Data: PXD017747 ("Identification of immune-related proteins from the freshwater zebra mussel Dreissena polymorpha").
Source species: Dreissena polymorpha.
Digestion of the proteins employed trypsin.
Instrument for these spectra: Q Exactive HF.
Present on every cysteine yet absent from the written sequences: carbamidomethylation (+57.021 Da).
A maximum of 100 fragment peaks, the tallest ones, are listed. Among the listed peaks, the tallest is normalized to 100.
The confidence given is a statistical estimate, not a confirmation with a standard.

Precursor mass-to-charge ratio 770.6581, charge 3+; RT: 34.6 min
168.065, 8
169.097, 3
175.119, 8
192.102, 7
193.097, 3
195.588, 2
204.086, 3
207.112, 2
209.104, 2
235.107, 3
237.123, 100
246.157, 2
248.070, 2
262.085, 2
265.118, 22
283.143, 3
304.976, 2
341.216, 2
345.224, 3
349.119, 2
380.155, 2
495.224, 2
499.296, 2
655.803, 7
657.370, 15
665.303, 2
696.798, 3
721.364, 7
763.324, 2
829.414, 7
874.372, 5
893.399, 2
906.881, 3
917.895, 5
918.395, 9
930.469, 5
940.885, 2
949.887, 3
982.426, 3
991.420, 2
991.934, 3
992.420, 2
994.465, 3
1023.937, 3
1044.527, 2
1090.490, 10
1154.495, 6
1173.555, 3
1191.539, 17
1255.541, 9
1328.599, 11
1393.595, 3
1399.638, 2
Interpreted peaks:
y1: 175.119
internal FS-CO: 207.112
internal AH: 209.104
internal FS: 235.107
a2: 237.123
y2: 246.157
internal SC: 248.070
internal CT: 262.085
b2: 265.118
y3: 345.224
internal SCT: 349.119
y5-CH4SO: 499.296
y7-CH4SO: 657.370
y13^2+: 696.798
y7: 721.364
y9-CH4SO: 829.414
y9: 893.399
y18-CH4SO^2+: 917.895
y18-CH4SO^2+ isotope: 918.395
y18-H2O^2+: 940.885
y18^2+: 949.887
y10: 994.465
y11-CH4SO: 1090.490
y11: 1154.495
y12-CH4SO: 1191.539
y12: 1255.541
y13-CH4SO: 1328.599
y14-CH4SO: 1399.638
Possible identities:
- TYFSCTSAHTCTGDGTAM[Oxidation]VAR (high)
PTMs: oxidation on M18; Formula: C93H144N28O35S3; Theoretical neutral mass: 2308.9511 Da; Bond coverage: 11 of 20; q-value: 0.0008; Source protein: FAD-dependent oxidoreductase 2 FAD-binding domain-containing protein (DPMN_021446, A0A9D4NP31); Location: 18-38; Organism: Dreissena polymorpha; Observed mass: 2308.952 Da; Residues the ladder does not order: T1-Y2, S4-A8, G13-D14, G15-M18